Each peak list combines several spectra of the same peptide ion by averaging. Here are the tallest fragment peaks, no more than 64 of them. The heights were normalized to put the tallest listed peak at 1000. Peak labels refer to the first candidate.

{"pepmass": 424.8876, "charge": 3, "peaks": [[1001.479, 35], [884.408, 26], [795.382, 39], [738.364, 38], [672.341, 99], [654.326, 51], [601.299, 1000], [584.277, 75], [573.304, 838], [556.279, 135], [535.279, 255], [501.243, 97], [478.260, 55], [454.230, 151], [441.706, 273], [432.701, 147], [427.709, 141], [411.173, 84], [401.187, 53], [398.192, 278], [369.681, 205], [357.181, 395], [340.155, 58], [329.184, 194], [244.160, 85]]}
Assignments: 244.16 (y(2)+), 329.18 (a(3)+), 340.16 (b(3)-NH3+), 357.18 (b(3)+), 369.68 (b(6)++), 398.19 (b(7)++), 432.70 (b(8)-H2O++), 441.71 (b(8)++), 454.23 (b(4)+), 478.26 (y(4)+), 535.28 (y(5)+), 573.30 (a(5)+), 584.28 (b(5)-NH3+), 601.30 (b(5)+), 654.33 (y(6)-H2O+), 672.34 (y(6)+), 738.36 (b(6)+), 795.38 (b(7)+)
Candidates, best first: {"RAEPFHGSFPK": "99%"}
Chemical formula: C59H85N17O15
Calculated monoisotopic mass: 1271.6411 Da
Intensity explained: 88%

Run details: Sampled organism(s): Zea mays. Fragment ions were generated by CID.